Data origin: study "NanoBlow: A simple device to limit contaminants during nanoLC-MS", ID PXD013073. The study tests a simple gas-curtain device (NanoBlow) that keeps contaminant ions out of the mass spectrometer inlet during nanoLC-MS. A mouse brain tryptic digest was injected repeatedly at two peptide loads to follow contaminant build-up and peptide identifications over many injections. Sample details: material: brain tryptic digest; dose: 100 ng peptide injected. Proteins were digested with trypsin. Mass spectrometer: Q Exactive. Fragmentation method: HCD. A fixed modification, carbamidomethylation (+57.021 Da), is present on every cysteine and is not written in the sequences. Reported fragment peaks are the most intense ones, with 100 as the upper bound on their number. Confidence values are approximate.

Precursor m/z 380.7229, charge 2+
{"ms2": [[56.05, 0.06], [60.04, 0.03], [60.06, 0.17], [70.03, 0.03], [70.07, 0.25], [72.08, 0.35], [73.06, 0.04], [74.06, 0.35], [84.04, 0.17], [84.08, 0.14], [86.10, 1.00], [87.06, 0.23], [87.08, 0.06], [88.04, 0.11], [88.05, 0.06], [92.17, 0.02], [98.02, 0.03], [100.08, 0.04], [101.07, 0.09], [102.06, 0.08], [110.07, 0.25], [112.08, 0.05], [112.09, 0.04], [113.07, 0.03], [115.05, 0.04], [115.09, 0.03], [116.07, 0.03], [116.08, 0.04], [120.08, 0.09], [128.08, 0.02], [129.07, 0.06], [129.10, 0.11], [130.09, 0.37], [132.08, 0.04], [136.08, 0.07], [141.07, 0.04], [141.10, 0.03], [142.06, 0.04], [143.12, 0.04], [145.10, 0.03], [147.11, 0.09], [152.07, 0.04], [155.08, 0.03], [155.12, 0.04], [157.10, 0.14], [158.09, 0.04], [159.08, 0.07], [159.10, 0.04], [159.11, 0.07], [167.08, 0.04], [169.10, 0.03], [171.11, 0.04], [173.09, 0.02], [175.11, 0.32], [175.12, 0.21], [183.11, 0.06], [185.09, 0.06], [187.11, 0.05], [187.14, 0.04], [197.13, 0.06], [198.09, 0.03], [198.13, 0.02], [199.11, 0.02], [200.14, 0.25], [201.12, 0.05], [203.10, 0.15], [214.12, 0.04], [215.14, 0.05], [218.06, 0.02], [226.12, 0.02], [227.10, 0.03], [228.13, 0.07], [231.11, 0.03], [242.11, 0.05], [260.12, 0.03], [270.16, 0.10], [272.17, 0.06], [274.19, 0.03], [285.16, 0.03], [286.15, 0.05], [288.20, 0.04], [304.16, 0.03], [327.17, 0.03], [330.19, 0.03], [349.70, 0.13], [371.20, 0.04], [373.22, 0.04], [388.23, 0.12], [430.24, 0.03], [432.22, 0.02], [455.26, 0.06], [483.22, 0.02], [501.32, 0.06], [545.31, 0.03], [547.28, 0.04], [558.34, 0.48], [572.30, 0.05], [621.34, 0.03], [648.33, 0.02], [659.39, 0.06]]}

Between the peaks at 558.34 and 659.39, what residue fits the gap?
Peak-to-peak difference 101.05; matches threonine (T), residue mass 101.05.

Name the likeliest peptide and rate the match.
{"TTGINVR": 0.99}

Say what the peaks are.
72.08 (immonium V) | 74.06 (a1) | 86.10 (immonium L/I) | 87.06 (immonium N) | 112.09 (immonium R-NH3) | 158.09 (y1-NH3) | 175.11 (a2) | 175.12 (y1) | 185.09 (b2-H2O) | 203.10 (b2) | 242.11 (b3-H2O) | 260.12 (b3) | 274.19 (y2) | 285.16 (internal-GIN) | 330.19 (y6++) | 371.20 (y3-NH3) | 388.23 (y3) | 501.32 (y4) | 558.34 (y5) | 659.39 (y6)